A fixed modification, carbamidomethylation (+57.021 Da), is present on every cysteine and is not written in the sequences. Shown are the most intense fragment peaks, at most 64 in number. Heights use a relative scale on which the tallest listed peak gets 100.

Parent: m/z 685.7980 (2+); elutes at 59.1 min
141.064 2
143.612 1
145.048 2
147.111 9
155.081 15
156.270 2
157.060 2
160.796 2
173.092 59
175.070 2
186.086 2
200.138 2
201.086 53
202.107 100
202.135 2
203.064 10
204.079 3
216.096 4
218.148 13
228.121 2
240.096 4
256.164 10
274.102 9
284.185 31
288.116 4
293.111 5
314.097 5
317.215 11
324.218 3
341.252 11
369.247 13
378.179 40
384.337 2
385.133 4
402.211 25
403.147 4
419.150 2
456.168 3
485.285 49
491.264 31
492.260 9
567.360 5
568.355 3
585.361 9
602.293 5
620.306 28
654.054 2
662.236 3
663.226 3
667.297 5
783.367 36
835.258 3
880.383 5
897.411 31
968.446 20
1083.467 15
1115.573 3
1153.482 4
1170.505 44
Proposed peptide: AESDANYELCAK
Match confidence: confident, 99%
Precursor error: -0.4 ppm | Intensity explained: 56% | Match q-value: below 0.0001 | Protein's organism: Bdellovibrio bacteriovorus | Order not shown by the fragments: A1-E2
Peak assignments: 147.11 y1+ | 173.09 a2+ | 175.07 SD-CO internal | 186.09 AN internal | 200.14 y2-H2O+ | 201.09 b2+ | 203.06 SD internal | 218.15 y2+ | 274.10 SDA internal | 288.12 b3+ | 293.11 YE internal | 378.18 y3+ | 385.13 b4-H2O+ | 403.15 b4+ | 456.17 b5-H2O+ | 491.26 y4+ | 602.29 y5-H2O+ | 620.31 y5+ | 783.37 y6+ | 880.38 y7-NH3+ | 897.41 y7+ | 968.45 y8+ | 1083.47 y9+ | 1153.48 y10-NH3+ | 1170.51 y10+

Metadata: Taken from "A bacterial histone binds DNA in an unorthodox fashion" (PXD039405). Conditions of this sample: organism: Bdellovibrio bacteriovorus; material: cells; extract: whole cell extract; method: Q Exactive, HCD, 120 min gradient. Proteins were proteolysed with trypsin. The experiment used HCD for fragmentation.